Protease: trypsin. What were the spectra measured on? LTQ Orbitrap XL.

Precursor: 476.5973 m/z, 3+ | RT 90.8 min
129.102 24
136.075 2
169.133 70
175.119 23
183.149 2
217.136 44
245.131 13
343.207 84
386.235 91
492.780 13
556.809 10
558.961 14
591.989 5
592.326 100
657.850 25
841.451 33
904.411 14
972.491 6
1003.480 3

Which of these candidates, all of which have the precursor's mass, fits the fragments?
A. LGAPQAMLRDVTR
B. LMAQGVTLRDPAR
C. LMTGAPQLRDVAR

It's B: LMAQGVTLRDPAR.

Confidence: 99%
Peak annotations:
- 175.119: y1
- 217.136: a2
- 245.131: b2
- 343.207: y3
- 492.780: y9++
- 556.809: y10++
- 592.326: y11++
- 657.850: y12++